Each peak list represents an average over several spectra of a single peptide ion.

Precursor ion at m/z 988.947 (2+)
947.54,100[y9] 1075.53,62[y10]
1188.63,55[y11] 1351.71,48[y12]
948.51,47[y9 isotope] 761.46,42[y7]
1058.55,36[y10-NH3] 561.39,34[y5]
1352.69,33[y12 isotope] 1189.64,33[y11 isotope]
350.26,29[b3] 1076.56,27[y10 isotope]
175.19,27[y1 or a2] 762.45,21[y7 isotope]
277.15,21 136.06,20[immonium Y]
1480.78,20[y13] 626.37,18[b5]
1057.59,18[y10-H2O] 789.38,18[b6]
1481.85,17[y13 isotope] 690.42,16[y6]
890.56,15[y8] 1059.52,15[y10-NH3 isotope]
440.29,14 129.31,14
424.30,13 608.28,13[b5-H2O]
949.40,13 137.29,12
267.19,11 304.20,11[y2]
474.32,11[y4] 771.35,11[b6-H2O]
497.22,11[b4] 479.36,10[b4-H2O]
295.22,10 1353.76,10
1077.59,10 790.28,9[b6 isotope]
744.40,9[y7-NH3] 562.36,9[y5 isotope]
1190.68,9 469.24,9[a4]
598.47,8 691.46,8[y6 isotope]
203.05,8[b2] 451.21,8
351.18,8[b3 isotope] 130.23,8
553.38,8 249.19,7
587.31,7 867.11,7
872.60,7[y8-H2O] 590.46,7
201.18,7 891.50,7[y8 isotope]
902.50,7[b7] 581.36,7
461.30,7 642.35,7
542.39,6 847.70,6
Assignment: SDFFEYLQGEAESGLER
Conf.: 0.99
Elemental formula: C87H125N21O32
Calculated monoisotopic mass: 1975.8800 Da
Cleavages seen: 13 of 16
Residues the ladder does not order: S1-D2, G14-L15, E16-R17

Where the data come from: Derived from Zea mays. Note that fragmentation was by HCD. Expect fragment mass errors of up to 0.5 m/z.